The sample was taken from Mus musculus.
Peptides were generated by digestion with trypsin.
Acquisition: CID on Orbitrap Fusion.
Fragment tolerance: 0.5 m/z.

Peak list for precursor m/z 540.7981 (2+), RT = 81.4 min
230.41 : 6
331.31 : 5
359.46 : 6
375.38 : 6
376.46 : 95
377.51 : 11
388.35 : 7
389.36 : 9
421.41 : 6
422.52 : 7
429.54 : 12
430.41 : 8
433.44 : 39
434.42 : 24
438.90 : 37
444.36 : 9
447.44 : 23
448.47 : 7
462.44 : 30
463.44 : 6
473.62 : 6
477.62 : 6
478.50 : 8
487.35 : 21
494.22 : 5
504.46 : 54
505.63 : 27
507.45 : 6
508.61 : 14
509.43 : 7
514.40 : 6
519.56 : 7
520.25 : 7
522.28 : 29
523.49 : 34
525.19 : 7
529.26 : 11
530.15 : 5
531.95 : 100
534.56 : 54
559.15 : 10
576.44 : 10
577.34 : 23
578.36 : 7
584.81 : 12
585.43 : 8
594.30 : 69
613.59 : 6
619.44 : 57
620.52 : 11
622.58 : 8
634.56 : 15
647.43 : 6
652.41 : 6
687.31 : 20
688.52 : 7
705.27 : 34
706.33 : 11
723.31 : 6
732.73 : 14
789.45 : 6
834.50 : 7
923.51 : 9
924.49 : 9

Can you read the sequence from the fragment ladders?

The neutral mass is 1079.582 Da for the 2+ precursor at m/z 540.7981.

y ladder (C-terminus first), start = water + proton (19.018):
y1 376.46: +357.44 = K(+229.16)
y2 447.44: +70.98 = A
y3 504.46: +57.02 = G
y4 619.44: +114.98 = D
y5 732.73: +113.29 = L/I
y6 789.45: +56.72 = G
MH+ minus the last y ion: 291.14 = perhaps C(+57.02) + M, or Q + Y (order unknown)

In the b series, reading runs from the N-terminus and begins at a proton (1.007):
b? 462.44: +461.43 = a stretch of undetermined residues
b? 577.34: +114.90 = D
b? 634.56: +57.22 = G
b? 705.27: +70.71 = A
Remaining mass between the last b ion and MH+ - H2O: 357.31 = K(+229.16)

Partial sequence: [gap 291.14]GLDGAK[+229.1629]. Any L could be I.

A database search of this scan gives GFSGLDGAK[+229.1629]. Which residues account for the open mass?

The gap of 291.14 is GFS, calculated 291.122.
The whole peptide comes to 1079.581 Da, against 1079.582 measured.

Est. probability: 99%
Fragment annotation: b4-H2O 331.31, y1-NH3 359.46, y1 376.46, y1 isotope 377.51, y2-H2O 429.54, y7++ 438.90, b5-H2O 444.36, y2 447.44, y2 isotope 448.47, b5 462.44, b5 isotope 463.44, y3-NH3 487.35, y3 504.46, precursor-H2O++ 531.95, b6 577.34, b6 isotope 578.36, y4 619.44, y4 isotope 620.52, b7 634.56, b8-H2O 687.31, b8 705.27, b8 isotope 706.33, y5 732.73, y6 789.45